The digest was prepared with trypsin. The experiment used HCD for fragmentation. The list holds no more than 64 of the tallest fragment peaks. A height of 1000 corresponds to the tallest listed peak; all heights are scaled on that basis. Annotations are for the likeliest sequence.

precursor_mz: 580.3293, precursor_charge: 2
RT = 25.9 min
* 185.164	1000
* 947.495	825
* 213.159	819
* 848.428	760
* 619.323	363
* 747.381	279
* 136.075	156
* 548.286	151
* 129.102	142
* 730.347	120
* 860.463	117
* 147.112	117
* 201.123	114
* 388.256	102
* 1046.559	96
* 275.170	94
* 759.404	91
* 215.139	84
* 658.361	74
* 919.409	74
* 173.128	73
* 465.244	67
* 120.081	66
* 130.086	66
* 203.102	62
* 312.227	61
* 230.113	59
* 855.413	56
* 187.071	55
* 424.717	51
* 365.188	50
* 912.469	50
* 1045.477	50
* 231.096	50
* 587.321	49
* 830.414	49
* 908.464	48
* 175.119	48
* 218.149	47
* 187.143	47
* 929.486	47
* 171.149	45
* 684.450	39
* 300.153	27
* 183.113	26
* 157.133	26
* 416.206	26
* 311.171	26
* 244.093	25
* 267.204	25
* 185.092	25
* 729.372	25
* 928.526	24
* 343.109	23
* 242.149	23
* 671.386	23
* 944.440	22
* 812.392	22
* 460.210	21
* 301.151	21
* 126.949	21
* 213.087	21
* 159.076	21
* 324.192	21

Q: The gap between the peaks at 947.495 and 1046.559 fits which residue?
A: For a gap of 99.064, the match is valine (V), with residue mass 99.068.

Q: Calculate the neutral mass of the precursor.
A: 1158.644 Da = 2 × (m/z − 1.00728).

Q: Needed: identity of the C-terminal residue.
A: It is lysine (K).

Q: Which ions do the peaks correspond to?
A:
* 129.102 = y1-H2O
* 130.086 = y1-NH3
* 147.112 = y1
* 185.164 = a2
* 201.123 = y2-NH3
* 213.159 = b2
* 218.149 = y2
* 230.113 = TQ internal
* 242.149 = LGA internal
* 275.170 = y3
* 301.151 = TQA internal
* 312.227 = b3
* 388.256 = y4
* 416.206 = y8-NH3 2+
* 424.717 = y8 2+
* 465.244 = y9-H2O 2+
* 548.286 = y5
* 619.323 = y6
* 730.347 = y7-NH3
* 747.381 = y7
* 830.414 = y8-H2O
* 848.428 = y8
* 929.486 = y9-H2O
* 947.495 = y9
* 1046.559 = y10

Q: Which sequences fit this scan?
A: LVVTQAC(+57.02)LGAK
Match confidence: firm

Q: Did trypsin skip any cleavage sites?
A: No missed cleavages.

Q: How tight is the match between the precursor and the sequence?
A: Since the calculated m/z is 580.3288, the error works out to +0.8 ppm.

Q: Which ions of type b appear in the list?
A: b2 and b3.

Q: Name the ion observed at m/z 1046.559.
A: The m/z 1046.559 peak is y10, meaning the last 10 residues (VVTQACLGAK), charge 1+.